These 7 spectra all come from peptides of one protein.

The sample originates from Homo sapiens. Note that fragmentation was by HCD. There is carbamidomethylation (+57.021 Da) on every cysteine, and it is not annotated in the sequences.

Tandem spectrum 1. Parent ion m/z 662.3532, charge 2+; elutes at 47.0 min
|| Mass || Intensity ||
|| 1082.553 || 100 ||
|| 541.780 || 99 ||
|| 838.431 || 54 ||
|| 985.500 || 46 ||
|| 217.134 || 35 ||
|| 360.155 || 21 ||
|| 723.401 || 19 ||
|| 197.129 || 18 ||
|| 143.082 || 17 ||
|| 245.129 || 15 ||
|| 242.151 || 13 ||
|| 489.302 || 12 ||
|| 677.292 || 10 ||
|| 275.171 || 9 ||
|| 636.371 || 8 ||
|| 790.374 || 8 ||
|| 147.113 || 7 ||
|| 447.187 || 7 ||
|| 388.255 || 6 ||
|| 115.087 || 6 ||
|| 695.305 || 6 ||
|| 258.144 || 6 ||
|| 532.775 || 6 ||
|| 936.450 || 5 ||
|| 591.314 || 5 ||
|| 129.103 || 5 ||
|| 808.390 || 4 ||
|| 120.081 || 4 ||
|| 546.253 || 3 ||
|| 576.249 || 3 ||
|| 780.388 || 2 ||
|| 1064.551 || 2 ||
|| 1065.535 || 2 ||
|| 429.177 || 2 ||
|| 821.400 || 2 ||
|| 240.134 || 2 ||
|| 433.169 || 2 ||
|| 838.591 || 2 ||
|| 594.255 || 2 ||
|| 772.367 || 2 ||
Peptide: AAVPFDSFTLQK [99%]
Interpreted peaks:
- 1082.55: y(9)
- 541.78: y(9)++
- 838.43: y(7)
- 985.50: y(8)
- 217.13: internal-PF-CO
- 360.16: internal-PFD
- 723.40: y(6)
- 197.13: internal-VP
- 143.08: b(2)
- 245.13: internal-PF
- 242.15: b(3)
- 489.30: y(4)
- 275.17: y(2)
- 636.37: y(5)
- 147.11: y(1)
- 447.19: internal-PFDS
- 388.26: y(3)
- 115.09: a(2)
- 695.31: internal-PFDSFT
- 258.14: y(2)-NH3
- 532.78: y(9)-H2O++
- 936.45: b(9)
- 591.31: y(10)++
- 129.10: y(1)-H2O
- 120.08: imm. F
- 1064.55: y(9)-H2O
- 1065.54: y(9)-NH3
- 821.40: y(7)-NH3
- 594.26: internal-PFDSF

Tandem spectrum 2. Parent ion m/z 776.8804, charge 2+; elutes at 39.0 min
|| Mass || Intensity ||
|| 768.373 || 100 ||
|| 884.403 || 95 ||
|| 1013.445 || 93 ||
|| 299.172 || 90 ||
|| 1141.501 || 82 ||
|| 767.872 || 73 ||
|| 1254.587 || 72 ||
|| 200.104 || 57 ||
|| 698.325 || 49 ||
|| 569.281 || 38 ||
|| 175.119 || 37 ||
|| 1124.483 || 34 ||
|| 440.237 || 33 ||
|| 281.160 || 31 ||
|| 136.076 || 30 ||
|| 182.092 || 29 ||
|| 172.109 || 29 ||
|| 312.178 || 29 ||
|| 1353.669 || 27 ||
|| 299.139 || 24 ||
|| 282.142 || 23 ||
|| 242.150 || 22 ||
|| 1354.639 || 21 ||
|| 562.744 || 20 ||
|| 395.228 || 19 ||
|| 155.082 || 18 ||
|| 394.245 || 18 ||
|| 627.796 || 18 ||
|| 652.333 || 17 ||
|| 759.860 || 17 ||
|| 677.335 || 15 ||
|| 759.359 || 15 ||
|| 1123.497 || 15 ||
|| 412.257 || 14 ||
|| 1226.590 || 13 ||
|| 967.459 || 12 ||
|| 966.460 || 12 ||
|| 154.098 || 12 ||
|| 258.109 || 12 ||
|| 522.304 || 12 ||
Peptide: QAVLQEWEEQHR [99%]
Interpreted peaks:
- 768.37: p-NH3++
- 884.40: y(6)
- 1013.45: y(7)
- 299.17: b(3)
- 1141.50: y(8)
- 767.87: p-H2O++
- 1254.59: y(9)
- 200.10: b(2)
- 698.33: y(5)
- 569.28: y(4)
- 175.12: y(1)
- 1124.48: y(8)-NH3
- 440.24: y(3)
- 281.16: b(3)-H2O
- 182.09: b(2)-H2O
- 172.11: a(2)
- 312.18: y(2)
- 1353.67: y(10)
- 282.14: b(3)-NH3
- 242.15: internal-LQ
- 562.74: y(8)-NH3++
- 395.23: b(4)-NH3
- 394.25: b(4)-H2O
- 627.80: y(9)++
- 652.33: b(6)-NH3
- 677.34: y(10)++
- 1123.50: y(8)-H2O
- 412.26: b(4)
- 967.46: b(8)-NH3
- 258.11: internal-QE
- 522.30: b(5)-H2O

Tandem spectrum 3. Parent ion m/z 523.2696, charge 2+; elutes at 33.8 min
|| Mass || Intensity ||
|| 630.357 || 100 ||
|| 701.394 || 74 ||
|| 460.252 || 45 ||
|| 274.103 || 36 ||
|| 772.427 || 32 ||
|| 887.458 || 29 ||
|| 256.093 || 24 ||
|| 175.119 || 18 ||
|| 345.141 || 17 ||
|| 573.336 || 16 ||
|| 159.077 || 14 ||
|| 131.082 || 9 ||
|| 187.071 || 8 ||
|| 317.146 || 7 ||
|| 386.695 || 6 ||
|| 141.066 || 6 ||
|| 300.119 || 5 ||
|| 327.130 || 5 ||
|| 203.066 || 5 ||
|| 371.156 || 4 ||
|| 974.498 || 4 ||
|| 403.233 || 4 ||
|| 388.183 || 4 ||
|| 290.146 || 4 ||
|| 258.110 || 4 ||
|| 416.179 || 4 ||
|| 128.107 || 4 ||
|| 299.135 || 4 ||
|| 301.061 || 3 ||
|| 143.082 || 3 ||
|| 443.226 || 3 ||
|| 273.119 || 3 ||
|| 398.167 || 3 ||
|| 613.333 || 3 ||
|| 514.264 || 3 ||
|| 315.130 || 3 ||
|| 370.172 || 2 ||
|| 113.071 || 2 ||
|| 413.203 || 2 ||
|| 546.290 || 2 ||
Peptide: ASDAAGLGLDR [99%]
Interpreted peaks:
- 630.36: y(6)
- 701.39: y(7)
- 460.25: y(4)
- 274.10: b(3)
- 772.43: y(8)
- 887.46: y(9)
- 256.09: b(3)-H2O
- 175.12: y(1)
- 345.14: b(4)
- 573.34: y(5)
- 159.08: b(2)
- 131.08: a(2)
- 187.07: internal-DA
- 317.15: a(4)
- 141.07: b(2)-H2O
- 327.13: b(4)-H2O
- 203.07: internal-SD
- 974.50: y(10)
- 403.23: y(3)
- 388.18: a(5)
- 290.15: y(2)
- 258.11: internal-DAA
- 416.18: b(5)
- 143.08: internal-AA
- 443.23: y(4)-NH3
- 273.12: y(2)-NH3
- 398.17: b(5)-H2O
- 613.33: y(6)-NH3
- 514.26: p-H2O++
- 315.13: internal-DAAG

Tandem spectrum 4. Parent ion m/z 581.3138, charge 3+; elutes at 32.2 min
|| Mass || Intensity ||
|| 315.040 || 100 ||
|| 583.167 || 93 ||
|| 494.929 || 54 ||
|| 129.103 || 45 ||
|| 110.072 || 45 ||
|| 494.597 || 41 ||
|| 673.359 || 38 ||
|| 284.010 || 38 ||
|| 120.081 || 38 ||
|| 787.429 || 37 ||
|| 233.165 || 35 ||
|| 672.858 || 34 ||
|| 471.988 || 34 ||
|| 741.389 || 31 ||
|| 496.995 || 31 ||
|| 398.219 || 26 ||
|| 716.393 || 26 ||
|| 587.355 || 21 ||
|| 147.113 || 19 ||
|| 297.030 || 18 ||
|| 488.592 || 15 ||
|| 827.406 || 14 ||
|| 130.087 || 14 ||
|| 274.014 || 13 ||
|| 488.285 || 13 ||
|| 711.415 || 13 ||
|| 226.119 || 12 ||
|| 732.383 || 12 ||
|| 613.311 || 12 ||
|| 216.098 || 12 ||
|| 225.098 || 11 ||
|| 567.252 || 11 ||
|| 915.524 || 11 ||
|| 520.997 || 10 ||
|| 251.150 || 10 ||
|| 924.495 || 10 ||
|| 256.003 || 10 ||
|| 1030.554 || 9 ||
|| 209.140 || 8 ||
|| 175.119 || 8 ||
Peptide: FLHSQVDKAEVNAGVK [99%]
Interpreted peaks:
- 494.93: y(14)+++ iso1
- 129.10: y(1)-H2O
- 110.07: imm. H
- 494.60: y(14)+++
- 673.36: y(13)++ iso1
- 120.08: imm. F
- 787.43: y(8)
- 233.17: a(2)
- 672.86: y(13)++
- 741.39: y(14)++
- 398.22: b(3)
- 716.39: y(7)
- 587.36: y(6)
- 147.11: y(1)
- 827.41: b(7)
- 130.09: y(1)-NH3
- 488.29: y(5)
- 732.38: y(14)-H2O++
- 613.31: b(5)
- 915.52: y(9)
- 1030.55: y(10)

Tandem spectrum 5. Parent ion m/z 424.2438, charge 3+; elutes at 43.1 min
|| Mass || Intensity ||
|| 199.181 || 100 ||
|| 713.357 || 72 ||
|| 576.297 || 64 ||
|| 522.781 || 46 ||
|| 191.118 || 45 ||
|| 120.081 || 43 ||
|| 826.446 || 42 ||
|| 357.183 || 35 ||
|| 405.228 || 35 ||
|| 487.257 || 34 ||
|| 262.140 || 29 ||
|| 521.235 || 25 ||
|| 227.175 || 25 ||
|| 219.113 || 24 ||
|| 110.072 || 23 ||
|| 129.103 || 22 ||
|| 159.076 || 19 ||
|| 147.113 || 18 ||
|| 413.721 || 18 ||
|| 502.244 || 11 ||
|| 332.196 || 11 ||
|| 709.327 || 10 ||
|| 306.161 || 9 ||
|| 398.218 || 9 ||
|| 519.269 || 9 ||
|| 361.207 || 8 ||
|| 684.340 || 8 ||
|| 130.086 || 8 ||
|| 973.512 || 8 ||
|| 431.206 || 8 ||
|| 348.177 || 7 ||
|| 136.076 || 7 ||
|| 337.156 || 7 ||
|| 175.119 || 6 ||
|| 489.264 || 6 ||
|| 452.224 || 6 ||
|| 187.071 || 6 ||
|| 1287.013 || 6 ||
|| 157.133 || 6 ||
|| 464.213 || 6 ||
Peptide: LLAFLHSQVDK [99%]
Interpreted peaks:
- 199.18: a(2)
- 713.36: y(6)
- 576.30: y(5)
- 522.78: y(9)++
- 191.12: internal-AF-CO
- 120.08: imm. F
- 826.45: y(7)
- 357.18: y(6)++
- 487.26: y(8)++
- 262.14: y(2)
- 227.18: b(2)
- 219.11: internal-AF
- 110.07: imm. H
- 129.10: y(1)-H2O
- 147.11: y(1)
- 413.72: y(7)++
- 332.20: internal-LAF
- 398.22: internal-FLH
- 361.21: y(3)
- 130.09: y(1)-NH3
- 973.51: y(8)
- 348.18: y(6)-H2O++
- 489.26: y(4)
- 452.22: internal-HSQV

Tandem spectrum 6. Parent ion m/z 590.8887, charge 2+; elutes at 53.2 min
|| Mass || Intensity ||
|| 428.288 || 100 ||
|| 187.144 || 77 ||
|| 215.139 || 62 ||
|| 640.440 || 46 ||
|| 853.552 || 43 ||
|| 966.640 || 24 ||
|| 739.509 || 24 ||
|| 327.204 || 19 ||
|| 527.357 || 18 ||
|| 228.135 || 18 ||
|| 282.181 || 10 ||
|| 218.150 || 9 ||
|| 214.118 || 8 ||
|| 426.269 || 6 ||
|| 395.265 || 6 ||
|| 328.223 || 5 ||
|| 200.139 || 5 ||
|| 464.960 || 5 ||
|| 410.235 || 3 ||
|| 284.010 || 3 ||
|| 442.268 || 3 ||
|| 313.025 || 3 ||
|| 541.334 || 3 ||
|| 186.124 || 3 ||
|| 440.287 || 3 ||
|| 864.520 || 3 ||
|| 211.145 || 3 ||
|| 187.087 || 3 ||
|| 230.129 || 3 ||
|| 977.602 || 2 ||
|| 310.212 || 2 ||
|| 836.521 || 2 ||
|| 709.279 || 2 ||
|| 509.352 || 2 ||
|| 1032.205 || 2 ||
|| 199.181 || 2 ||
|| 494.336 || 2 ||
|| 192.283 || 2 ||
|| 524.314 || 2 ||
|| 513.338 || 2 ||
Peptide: TLINVIVPLAK [99%]
Interpreted peaks:
- 428.29: y(4)
- 187.14: a(2)
- 215.14: b(2)
- 640.44: y(6)
- 853.55: y(8)
- 966.64: y(9)
- 739.51: y(7)
- 327.20: internal-INV
- 527.36: y(5)
- 228.14: internal-IN
- 282.18: internal-PLA
- 218.15: y(2)
- 214.12: internal-NV
- 426.27: internal-NVIV
- 328.22: b(3)
- 200.14: y(2)-H2O
- 442.27: b(4)
- 541.33: b(5)
- 186.12: internal-NV-CO
- 440.29: internal-LINV
- 211.15: internal-PL
- 310.21: b(3)-H2O
- 836.52: y(8)-NH3
- 524.31: b(5)-NH3
- 513.34: a(5)

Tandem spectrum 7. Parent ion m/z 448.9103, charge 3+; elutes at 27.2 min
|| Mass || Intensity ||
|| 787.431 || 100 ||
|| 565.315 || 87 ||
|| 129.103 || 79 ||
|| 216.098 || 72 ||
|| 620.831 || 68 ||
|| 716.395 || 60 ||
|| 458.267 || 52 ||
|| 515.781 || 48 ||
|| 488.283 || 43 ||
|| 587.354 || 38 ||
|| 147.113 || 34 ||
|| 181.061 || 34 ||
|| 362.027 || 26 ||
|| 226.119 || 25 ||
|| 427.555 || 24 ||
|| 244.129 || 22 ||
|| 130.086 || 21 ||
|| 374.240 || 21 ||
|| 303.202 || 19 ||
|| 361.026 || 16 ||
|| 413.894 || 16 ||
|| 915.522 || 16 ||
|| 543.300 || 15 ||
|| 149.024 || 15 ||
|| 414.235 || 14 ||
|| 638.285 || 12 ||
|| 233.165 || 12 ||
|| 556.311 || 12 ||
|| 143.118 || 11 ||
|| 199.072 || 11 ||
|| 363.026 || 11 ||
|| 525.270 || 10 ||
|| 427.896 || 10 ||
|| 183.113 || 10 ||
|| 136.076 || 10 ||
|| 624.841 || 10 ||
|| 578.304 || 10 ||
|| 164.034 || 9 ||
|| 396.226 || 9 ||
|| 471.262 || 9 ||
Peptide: SQVDKAEVNAGVK [99%]
Interpreted peaks:
- 787.43: y(8)
- 565.32: y(11)++
- 129.10: y(1)-H2O
- 216.10: b(2)
- 620.83: y(12)-NH3++
- 716.40: y(7)
- 458.27: y(9)++
- 515.78: y(10)++
- 488.28: y(5)
- 587.35: y(6)
- 147.11: y(1)
- 244.13: internal-DK
- 130.09: y(1)-NH3
- 374.24: y(4)
- 303.20: y(3)
- 915.52: y(9)
- 414.24: internal-VDKA
- 556.31: y(11)-H2O++
- 199.07: b(2)-NH3
- 471.26: y(5)-NH3

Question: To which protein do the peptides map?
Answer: Chondroitin sulfate N-acetylgalactosaminyltransferase 1 (CSGALNACT1, Q8TDX6).

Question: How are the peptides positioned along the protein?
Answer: QAVLQEWEEQHR (58-69), ASDAAGLGLDR (100-110), LLAFLHSQVDK (120-130), FLHSQVDKAEVNAGVK (123-138), SQVDKAEVNAGVK (126-138), AAVPFDSFTLQK (144-155), TLINVIVPLAK (261-271).

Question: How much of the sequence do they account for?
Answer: A total of 65 of 532 residues (12%).